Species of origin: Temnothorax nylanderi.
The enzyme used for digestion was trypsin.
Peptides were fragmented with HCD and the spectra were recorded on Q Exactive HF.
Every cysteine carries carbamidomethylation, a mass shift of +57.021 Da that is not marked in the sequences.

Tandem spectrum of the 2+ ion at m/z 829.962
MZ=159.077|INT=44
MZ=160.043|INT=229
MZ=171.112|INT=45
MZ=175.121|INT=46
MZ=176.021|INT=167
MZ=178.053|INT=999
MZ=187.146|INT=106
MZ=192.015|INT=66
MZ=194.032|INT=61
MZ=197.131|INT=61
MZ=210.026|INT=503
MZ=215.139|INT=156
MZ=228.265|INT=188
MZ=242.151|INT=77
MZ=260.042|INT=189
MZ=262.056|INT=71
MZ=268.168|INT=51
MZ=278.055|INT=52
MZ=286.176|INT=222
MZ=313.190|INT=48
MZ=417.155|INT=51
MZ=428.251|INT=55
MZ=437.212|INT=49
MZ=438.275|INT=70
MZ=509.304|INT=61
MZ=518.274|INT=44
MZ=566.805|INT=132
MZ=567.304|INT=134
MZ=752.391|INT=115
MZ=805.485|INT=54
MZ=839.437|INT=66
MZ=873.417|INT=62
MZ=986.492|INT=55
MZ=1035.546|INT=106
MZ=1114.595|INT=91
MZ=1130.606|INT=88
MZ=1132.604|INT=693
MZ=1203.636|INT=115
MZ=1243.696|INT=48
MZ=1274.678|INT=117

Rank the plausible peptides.
TLAVAAPPVSPEEHLK [0.99]

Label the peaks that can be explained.
1132.604 → y10
286.176 → b3
215.139 → b2
567.304 → y10^2 M+1
566.805 → y10^2
1274.678 → y12
1203.636 → y11
752.391 → y6
1035.546 → y9
187.146 → a2
1114.595 → y10-H2O
242.151 → int AVA
438.275 → b5-H2O
839.437 → y7
509.304 → b6-H2O
197.131 → b2-H2O
268.168 → b3-H2O
313.190 → int AVAA
518.274 → y9^2

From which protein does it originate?
Transferrin (LOC112464593, A0A6J1R3S6, Temnothorax curvispinosus), residues 343 to 358; it is shared, with other genes numbering 1.

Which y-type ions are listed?
y6, y7, y9, y10, y11 and y12.

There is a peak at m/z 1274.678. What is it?
m/z: 1274.678 | Ion: y12 | Description: the last 12 residues (AAPPVSPEEHLK), charge 1+

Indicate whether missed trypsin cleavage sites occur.
No site was missed.